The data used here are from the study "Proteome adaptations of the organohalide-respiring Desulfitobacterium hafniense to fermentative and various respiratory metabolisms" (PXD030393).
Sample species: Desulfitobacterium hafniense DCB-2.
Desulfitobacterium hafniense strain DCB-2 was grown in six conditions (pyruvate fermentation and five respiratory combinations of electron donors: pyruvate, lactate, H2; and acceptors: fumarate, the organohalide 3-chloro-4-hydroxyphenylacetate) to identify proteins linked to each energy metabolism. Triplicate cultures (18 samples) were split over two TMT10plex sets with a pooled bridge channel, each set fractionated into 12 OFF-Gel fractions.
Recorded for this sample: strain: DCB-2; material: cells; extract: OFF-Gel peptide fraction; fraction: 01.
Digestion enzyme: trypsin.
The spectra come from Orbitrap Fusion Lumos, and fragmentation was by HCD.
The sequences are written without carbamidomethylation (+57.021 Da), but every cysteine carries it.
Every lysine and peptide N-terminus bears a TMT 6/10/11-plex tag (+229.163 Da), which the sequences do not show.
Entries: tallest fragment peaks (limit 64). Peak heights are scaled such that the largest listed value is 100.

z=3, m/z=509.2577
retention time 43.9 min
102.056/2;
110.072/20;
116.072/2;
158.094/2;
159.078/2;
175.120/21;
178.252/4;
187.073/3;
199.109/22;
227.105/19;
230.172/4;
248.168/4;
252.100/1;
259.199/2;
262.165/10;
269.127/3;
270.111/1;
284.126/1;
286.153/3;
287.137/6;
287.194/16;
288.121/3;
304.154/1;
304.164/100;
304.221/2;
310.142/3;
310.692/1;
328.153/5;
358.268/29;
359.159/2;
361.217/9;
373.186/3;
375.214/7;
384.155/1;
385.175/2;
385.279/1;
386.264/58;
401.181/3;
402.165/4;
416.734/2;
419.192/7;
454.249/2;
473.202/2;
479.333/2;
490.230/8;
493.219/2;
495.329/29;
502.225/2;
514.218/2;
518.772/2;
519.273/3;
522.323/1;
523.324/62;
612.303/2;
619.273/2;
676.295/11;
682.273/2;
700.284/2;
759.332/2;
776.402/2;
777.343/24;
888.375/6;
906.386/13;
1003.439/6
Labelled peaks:
175.120,y1
304.164,y2
419.192,y3
490.230,y4
619.273,y5
310.142,y5^2
676.295,y6
777.343,y7
906.386,y8
1003.439,y9
502.225,y9^2
287.194,b1
386.264,b2
523.324,b3
262.165,b3^2
310.692,b4^2
375.214,b5^2
454.249,b7^2
518.772,b8^2
158.094,y1-NH3
286.153,y2-H2O
287.137,y2-NH3
401.181,y3-H2O
402.165,y3-NH3
473.202,y4-NH3
759.332,y7-H2O
888.375,y8-H2O
493.219,y9-H2O^2
416.734,b6-H2O^2
259.199,a1
358.268,a2
495.329,a3
159.078,internal TG
187.073,internal GE
199.109,internal PE-CO
227.105,internal PE
270.111,internal ETG-H2O
288.121,internal ETG
328.153,internal PET
359.159,internal TGEA
385.175,internal PETG
514.218,internal PETGE
102.056,Imm-E
110.072,Imm-H
230.172,cleaved tag
519.273,b8^2 13C
Peptide matches:
1. GVHPETGEADER, 0.99
Mods: only the fixed ones
Molecular formula: C60[13C]4H101N18[15N]O24
Bond coverage: 11 of 11
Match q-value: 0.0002
Species: Desulfitobacterium hafniense
Order not fixed by the main ion series: none